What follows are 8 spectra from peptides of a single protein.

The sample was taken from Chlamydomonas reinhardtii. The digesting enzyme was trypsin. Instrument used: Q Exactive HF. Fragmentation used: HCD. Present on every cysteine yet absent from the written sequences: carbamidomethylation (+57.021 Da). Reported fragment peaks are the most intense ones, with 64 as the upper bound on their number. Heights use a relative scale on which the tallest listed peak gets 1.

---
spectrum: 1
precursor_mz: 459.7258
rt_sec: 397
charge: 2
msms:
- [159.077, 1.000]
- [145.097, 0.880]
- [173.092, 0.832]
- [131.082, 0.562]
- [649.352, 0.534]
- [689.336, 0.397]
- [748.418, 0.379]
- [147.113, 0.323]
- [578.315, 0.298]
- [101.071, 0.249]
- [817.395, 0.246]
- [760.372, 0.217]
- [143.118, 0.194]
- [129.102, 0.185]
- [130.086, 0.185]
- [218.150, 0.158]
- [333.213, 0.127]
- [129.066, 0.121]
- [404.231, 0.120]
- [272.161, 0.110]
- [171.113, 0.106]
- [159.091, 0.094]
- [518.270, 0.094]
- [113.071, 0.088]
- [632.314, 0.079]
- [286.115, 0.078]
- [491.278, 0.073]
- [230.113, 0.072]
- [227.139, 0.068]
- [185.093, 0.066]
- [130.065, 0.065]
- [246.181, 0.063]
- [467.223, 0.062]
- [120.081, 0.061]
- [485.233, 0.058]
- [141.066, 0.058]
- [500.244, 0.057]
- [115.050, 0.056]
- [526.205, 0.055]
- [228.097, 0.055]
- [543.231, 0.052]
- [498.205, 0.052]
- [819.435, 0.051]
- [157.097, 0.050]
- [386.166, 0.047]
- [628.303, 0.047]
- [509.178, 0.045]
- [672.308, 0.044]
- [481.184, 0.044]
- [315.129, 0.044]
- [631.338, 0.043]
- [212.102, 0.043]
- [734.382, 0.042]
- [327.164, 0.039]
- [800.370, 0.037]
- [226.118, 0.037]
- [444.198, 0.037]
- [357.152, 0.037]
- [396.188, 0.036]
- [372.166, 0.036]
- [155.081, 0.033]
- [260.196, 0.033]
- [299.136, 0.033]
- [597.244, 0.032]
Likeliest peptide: TGAGNNWAK [99%]
Assigned peaks:
159.077	b2
131.082	a2
689.336	y6
147.113	y1
817.395	y8
760.372	y7
129.102	y1-H2O
130.086	y1-NH3
218.150	y2
404.231	y3
159.091	imm(W)
518.270	y4
632.314	y5
286.115	int GNN
230.113	b3
141.066	b2-H2O
672.308	y6-NH3
212.102	b3-H2O
800.370	y8-NH3
357.152	int AGNN
372.166	int NWA

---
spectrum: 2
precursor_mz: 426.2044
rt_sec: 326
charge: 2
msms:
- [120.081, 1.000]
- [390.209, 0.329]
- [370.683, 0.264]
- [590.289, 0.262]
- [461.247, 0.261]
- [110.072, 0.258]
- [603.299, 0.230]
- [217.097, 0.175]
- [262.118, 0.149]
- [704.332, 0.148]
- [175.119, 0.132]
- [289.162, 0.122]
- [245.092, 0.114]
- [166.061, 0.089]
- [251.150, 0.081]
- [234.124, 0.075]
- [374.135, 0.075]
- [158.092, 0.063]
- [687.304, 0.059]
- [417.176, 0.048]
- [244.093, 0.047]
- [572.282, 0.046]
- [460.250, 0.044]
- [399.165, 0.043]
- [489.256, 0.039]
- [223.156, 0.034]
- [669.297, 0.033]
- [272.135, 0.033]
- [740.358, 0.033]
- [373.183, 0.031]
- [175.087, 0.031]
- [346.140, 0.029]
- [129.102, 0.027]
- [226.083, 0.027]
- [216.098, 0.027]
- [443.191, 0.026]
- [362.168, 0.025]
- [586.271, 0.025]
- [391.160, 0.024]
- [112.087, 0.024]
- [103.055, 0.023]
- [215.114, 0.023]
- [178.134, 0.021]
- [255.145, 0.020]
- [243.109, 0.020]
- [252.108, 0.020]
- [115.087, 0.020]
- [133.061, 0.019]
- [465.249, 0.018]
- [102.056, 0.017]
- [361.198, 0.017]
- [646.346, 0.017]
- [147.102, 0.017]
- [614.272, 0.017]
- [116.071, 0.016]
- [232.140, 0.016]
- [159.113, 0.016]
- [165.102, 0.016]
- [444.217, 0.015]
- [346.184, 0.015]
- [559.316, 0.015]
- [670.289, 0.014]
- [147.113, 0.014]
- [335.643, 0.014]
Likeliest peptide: FNEATGGR [99%]
Assigned peaks:
120.081	imm(F)
390.209	y4
590.289	y6
461.247	y5
262.118	b2
704.332	y7
175.119	y1
289.162	y3
245.092	b2-NH3
234.124	a2
374.135	b3-NH3
158.092	y1-NH3
687.304	y7-NH3
244.093	int NE
572.282	y6-H2O
272.135	y3-NH3
373.183	y4-NH3
226.083	int NE-H2O
216.098	int TGG
391.160	b3
112.087	imm(R-NH3)
215.114	y2-NH3
102.056	imm(E)
232.140	y2
444.217	y5-NH3

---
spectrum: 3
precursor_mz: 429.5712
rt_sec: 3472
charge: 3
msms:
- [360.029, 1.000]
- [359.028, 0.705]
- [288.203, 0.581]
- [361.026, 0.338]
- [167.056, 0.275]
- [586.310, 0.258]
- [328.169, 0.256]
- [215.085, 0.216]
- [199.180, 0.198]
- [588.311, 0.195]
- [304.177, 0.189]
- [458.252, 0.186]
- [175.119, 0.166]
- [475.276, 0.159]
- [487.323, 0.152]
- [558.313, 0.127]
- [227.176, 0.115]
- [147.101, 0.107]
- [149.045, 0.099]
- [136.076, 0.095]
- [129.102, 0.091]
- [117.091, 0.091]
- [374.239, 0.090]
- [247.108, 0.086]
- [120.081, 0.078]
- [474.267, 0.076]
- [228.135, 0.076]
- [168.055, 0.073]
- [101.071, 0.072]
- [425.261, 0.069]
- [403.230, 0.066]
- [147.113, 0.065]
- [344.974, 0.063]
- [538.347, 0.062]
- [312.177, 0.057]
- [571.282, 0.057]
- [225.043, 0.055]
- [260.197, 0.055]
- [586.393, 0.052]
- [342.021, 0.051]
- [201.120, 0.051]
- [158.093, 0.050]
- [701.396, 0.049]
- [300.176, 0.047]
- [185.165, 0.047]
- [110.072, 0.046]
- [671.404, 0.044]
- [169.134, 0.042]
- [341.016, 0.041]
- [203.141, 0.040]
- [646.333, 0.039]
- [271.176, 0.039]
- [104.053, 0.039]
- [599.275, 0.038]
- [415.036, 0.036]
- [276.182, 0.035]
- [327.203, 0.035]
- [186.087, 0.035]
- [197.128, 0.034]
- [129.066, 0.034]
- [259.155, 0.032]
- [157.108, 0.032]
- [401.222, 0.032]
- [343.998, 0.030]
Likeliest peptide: RFPGQLNADLR [99%]
Assigned peaks:
288.203	y2
586.310	b5
588.311	y5
304.177	b2
458.252	b4
175.119	y1
558.313	a5
120.081	imm(F)
474.267	y4
101.071	imm(Q)
403.230	y3
571.282	y5-NH3
201.120	b3++
158.093	y1-NH3
701.396	y6
271.176	y2-NH3
276.182	a2
157.108	y1-H2O

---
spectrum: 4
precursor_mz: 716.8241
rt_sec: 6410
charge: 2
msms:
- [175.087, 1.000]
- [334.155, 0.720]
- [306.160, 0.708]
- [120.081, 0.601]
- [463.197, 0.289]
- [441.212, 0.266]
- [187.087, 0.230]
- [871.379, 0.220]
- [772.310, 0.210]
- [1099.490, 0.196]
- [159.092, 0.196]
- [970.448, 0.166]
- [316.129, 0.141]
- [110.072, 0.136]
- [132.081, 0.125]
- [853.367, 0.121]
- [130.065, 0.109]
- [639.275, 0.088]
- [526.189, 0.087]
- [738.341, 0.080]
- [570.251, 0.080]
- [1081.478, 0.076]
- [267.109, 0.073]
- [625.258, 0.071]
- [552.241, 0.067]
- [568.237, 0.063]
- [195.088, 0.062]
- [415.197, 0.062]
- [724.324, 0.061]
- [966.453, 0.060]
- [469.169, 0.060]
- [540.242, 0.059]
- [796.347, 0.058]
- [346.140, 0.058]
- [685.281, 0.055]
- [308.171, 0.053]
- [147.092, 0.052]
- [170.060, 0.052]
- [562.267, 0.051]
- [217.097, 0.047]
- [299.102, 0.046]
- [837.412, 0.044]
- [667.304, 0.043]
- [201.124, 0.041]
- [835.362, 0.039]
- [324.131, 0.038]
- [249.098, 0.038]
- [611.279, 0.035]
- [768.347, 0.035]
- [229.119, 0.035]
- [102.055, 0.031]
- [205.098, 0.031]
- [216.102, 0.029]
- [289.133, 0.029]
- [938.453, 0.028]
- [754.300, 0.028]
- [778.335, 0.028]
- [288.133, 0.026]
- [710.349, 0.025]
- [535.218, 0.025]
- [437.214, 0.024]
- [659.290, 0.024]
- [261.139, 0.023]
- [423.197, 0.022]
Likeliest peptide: FWEVVSDEHGID [99%]
Assigned peaks:
334.155	b2
306.160	a2
120.081	imm(F)
463.197	b3
441.212	y4
871.379	y8
772.310	y7
1099.490	y10
159.092	imm(W)
970.448	y9
316.129	int WE
110.072	imm(H)
853.367	y8-H2O
570.251	y5
1081.478	y10-H2O
267.109	int EH
552.241	y5-H2O
195.088	int HG
415.197	int WEV
469.169	int SDEH
685.281	y6
308.171	int HGI
562.267	b4
324.131	int EHG
249.098	int EH-H2O
229.119	y2-H2O
102.055	imm(E)
754.300	y7-H2O
288.133	int WE-CO
437.214	int EHGI
423.197	y4-H2O

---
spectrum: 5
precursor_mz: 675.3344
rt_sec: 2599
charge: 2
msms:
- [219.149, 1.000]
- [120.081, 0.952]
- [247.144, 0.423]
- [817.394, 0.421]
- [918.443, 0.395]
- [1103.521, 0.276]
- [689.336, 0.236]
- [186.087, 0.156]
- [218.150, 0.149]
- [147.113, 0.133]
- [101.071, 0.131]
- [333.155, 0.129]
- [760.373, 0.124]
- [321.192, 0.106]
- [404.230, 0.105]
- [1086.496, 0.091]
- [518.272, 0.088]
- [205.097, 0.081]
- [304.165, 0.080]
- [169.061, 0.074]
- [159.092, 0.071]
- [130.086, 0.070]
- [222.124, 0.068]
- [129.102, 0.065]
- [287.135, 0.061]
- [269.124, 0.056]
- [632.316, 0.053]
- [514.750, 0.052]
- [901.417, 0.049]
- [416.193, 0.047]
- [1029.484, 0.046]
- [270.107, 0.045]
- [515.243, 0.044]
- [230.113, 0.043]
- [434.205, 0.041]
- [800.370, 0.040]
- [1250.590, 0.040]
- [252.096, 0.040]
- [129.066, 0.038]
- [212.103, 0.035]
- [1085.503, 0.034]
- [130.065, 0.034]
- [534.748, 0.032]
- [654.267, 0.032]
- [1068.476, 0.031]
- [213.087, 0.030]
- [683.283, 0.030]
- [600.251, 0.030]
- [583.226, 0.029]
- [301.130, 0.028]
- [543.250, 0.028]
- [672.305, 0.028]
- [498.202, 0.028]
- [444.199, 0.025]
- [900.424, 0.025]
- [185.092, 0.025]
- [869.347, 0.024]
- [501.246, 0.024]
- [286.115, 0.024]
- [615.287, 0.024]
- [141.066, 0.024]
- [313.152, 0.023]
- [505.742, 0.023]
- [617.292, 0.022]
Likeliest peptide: VFGQTGAGNNWAK [99%]
Assigned peaks:
219.149	a2
120.081	imm(F)
247.144	b2
817.394	y8
918.443	y9
1103.521	y11
689.336	y6
186.087	int GQ
218.150	y2
147.113	y1
101.071	imm(Q)
333.155	int FGQ
760.373	y7
404.230	y3
1086.496	y11-NH3
518.272	y4
205.097	int FG
304.165	b3
159.092	imm(W)
130.086	y1-NH3
129.102	y1-H2O
287.135	int GQT
269.124	int GQT-H2O
632.316	y5
514.750	y10-H2O++
901.417	y9-NH3
515.243	y10-NH3++
230.113	int QT
434.205	int FGQT
800.370	y8-NH3
1250.590	y12
129.066	int GA
212.103	int QT-H2O
1085.503	y11-H2O
301.130	int NW
672.305	y6-NH3
900.424	y9-H2O
501.246	y4-NH3
286.115	int GNN
615.287	y5-NH3

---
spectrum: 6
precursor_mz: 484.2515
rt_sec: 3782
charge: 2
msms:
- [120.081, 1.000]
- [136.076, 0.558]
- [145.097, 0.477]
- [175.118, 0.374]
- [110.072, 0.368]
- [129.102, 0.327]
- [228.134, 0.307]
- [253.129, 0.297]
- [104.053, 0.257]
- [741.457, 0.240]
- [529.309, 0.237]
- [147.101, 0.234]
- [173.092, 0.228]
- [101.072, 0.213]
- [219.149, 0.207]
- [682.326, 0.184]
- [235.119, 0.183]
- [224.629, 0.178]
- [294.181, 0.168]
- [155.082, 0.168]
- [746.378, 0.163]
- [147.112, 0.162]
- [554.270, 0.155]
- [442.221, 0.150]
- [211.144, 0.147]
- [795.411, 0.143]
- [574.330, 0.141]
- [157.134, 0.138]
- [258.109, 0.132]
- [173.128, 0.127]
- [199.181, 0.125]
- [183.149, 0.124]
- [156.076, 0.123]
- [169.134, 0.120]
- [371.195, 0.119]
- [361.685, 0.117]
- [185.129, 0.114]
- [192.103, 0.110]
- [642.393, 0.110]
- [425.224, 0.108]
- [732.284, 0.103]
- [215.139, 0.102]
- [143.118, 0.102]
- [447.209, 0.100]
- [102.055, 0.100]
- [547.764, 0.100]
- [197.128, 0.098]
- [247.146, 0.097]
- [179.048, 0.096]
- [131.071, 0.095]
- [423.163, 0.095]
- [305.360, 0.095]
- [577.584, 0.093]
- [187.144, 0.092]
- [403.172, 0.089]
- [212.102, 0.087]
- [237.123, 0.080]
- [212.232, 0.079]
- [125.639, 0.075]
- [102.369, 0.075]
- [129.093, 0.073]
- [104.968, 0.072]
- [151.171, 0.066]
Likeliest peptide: TAIQEMFK [99%]
Assigned peaks:
120.081	imm(F)
145.097	a2
129.102	y1-H2O
104.053	imm(M)
173.092	b2
101.072	imm(Q)
682.326	y5
294.181	y2
155.082	b2-H2O
147.112	y1
554.270	y4
795.411	y6
371.195	int IQE
425.224	y3
102.055	imm(E)

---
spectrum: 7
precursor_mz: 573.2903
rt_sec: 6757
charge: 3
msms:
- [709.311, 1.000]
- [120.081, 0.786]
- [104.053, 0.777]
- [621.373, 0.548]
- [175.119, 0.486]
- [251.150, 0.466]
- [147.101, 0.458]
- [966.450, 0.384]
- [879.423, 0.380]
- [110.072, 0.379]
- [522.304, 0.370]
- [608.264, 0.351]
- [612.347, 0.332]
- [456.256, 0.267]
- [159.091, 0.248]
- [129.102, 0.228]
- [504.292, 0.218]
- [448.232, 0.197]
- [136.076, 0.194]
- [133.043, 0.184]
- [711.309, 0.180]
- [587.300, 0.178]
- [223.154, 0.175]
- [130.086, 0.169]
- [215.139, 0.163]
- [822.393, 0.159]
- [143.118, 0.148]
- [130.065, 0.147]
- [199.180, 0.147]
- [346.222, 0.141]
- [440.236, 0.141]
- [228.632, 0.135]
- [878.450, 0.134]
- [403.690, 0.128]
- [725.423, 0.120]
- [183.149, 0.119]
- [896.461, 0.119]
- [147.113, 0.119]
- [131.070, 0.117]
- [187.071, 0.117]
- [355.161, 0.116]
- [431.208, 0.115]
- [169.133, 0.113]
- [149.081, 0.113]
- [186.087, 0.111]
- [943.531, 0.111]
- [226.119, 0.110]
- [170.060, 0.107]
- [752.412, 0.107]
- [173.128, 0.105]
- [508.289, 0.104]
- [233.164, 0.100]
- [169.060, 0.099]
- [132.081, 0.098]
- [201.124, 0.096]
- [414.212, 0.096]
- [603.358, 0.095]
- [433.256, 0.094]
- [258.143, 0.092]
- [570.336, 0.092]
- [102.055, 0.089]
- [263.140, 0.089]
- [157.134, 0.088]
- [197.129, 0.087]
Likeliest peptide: HLISAVMSGITCCLR [99%]
Assigned peaks:
709.311	y5
104.053	imm(M)
621.373	b6
175.119	y1
251.150	b2
966.450	y8
879.423	y7
110.072	imm(H)
522.304	b5
608.264	y4
504.292	b5-H2O
448.232	y3
133.043	imm(C(cam))
223.154	a2
215.139	int IT
822.393	y6
346.222	b3-H2O
878.450	b9-H2O
896.461	b9
355.161	y5++
431.208	y3-NH3
752.412	b7
173.128	int IS-CO
201.124	int IS
603.358	b6-H2O
433.256	b4-H2O
258.143	int SAV
197.129	int IT-H2O

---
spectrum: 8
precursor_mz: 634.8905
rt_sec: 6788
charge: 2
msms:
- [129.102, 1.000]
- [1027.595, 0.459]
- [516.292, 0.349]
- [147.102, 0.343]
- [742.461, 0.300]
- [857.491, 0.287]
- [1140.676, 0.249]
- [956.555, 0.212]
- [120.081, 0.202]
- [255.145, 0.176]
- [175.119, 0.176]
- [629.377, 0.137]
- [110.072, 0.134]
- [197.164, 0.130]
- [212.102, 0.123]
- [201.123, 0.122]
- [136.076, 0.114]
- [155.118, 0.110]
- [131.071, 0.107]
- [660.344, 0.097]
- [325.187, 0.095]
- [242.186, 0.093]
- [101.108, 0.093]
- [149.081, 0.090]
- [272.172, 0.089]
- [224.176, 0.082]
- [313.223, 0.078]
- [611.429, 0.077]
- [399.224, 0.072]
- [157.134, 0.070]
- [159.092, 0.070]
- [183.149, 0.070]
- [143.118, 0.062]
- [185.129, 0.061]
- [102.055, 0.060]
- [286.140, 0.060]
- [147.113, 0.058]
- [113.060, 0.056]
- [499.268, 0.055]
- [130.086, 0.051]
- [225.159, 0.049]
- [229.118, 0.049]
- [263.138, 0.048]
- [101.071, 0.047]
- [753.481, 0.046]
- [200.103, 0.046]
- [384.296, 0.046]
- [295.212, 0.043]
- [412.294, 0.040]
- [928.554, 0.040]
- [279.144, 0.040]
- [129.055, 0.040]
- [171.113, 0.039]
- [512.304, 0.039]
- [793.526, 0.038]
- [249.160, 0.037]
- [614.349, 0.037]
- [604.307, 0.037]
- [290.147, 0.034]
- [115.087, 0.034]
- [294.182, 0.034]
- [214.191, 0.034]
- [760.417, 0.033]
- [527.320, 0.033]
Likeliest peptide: KLAVN[Deamidated]LIPFPR [99%]
Assigned peaks:
1027.595	y9
516.292	y4
742.461	y6
857.491	y7
1140.676	y10
956.555	y8
120.081	imm(F)
255.145	y2-NH3
175.119	y1
629.377	y5
201.123	int N[Deamidated]L-CO
242.186	b2
101.108	a1
272.172	y2
224.176	b2-H2O
313.223	b3
399.224	int LAVN[Deamidated]
157.134	int LA-CO
143.118	int AV-CO
185.129	int LA
286.140	int AVN[Deamidated]
499.268	y4-NH3
225.159	b2-NH3
229.118	int N[Deamidated]L
753.481	b7
384.296	a4
295.212	b3-H2O
412.294	b4
171.113	int AV
214.191	a2
527.320	b5

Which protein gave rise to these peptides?
Tubulin beta-1/beta-2 chain (TUBB1, P04690).

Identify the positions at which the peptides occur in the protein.
FWEVVSDEHGID (20-31), FNEATGGR (51-58), VFGQTGAGNNWAK (91-103), TGAGNNWAK (95-103), HLISAVMSGITCCLR (227-241), RFPGQLNADLR (241-251), KLAVNLIPFPR (252-262), TAIQEMFK (372-379).

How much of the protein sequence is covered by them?
They cover 17% of the protein, 77 of its 443 residues.